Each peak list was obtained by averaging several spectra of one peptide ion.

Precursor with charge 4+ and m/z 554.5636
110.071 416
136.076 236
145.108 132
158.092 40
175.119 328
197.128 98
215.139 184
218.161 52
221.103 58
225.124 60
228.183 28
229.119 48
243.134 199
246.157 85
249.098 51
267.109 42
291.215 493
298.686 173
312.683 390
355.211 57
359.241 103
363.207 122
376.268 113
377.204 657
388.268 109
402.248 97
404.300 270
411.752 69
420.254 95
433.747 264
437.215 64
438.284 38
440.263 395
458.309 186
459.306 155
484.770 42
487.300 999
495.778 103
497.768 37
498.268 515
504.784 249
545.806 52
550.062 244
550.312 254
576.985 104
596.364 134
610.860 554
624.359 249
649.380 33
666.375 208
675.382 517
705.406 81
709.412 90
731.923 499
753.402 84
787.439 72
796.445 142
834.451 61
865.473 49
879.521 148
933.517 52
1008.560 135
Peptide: (+144.10)-TLQHELEIVEGIK(+144.10)FDR (99%)
Intensity explained: 79%; Bonds covered: 13 of 15
What each peak is:
110.071 416 imm. H
136.076 236 unknown
145.108 132 tag ion
158.092 40 y1-NH3
175.119 328 y1
197.128 98 unknown
215.139 184 EL-CO internal
218.161 52 a1
221.103 58 unknown
225.124 60 EL-H2O internal
228.183 28 unknown
229.119 48 VE internal
243.134 199 EL internal
246.157 85 b1
249.098 51 HE-H2O internal
267.109 42 HE internal
291.215 493 unknown
298.686 173 unknown
312.683 390 b4++
355.211 57 y4++
359.241 103 b2
363.207 122 unknown
376.268 113 unknown
377.204 657 b5++
388.268 109 unknown
402.248 97 unknown
404.300 270 unknown
411.752 69 y5++
420.254 95 unknown
433.747 264 b6++
437.215 64 y3
438.284 38 unknown
440.263 395 y6++
458.309 186 unknown
459.306 155 a3
484.770 42 unknown
487.300 999 b3
495.778 103 y7-H2O++
497.768 37 unknown
498.268 515 b7++
504.784 249 y7++
545.806 52 b8-H2O++
550.062 244 prec-H2O++++
550.312 254 prec-NH3++++
576.985 104 y13+++
596.364 134 a4
610.860 554 y9++
624.359 249 b4
649.380 33 unknown
666.375 208 y10-H2O++
675.382 517 y10++
705.406 81 unknown
709.412 90 y4
731.923 499 y11++
753.402 84 b5
787.439 72 y12-H2O++
796.445 142 y12++
834.451 61 unknown
865.473 49 unknown
879.521 148 y6
933.517 52 unknown
1008.560 135 y7

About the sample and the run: The origin of the sample is Plasmodium falciparum. Fragmentation = HCD.